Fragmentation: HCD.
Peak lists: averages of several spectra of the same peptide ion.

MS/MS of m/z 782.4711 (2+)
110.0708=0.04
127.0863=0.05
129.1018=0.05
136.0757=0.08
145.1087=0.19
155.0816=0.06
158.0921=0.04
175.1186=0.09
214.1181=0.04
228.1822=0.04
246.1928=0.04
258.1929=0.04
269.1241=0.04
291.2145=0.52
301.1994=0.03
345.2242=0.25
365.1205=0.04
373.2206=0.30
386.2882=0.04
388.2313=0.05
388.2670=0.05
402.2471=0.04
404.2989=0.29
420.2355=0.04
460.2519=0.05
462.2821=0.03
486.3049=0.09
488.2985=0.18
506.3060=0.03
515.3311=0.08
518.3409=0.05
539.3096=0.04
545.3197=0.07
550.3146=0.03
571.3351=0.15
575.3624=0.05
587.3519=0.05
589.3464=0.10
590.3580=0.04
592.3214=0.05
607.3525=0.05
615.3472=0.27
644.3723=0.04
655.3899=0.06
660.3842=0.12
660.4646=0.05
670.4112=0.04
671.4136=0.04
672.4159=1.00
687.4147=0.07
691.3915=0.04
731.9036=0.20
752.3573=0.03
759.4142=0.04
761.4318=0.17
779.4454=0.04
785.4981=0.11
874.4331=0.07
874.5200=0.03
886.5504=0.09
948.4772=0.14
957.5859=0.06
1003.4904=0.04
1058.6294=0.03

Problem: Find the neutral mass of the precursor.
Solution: Computed: 1562.928 Da. Method: (m/z − 1.00728) × 2.

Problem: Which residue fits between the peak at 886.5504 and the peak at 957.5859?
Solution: The gap comes to 71.0355. The residue that fits is alanine (A), residue mass 71.0371.

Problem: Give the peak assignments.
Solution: y1 +K(itraq4) 291.2145, y2 +I 404.2989, y3 +N 518.3409, y4 +G 575.3624, y5 +P 672.4159, y6 +L 785.4981, y7 +T 886.5504, y8 +A 957.5859, y9 +T 1058.6294, b1 +(itraq4)-I 258.1929, b3 +FT 506.3060, b4 +T 607.3525, b6 +AT 779.4454, y2-H2O 386.2882, y5-NH3 655.3899, y10-H2O 2+ 571.3351, b3-H2O 488.2985, b4-H2O 589.3464, b5-H2O 660.3842, b6-H2O 761.4318, b7-H2O 874.5200, internal PG-CO 127.0863, internal PG 155.0816, internal PGN 269.1241, whole tag 145.1087, b4-H2O M+1 590.3580

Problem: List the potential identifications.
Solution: (itraq4)-IFTTATLPGNIK(itraq4)
Estimated confidence: very high, 99%

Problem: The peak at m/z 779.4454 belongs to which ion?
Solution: m/z 779.4454 is b6: the first 6 residues (IFTTAT), charge 1+.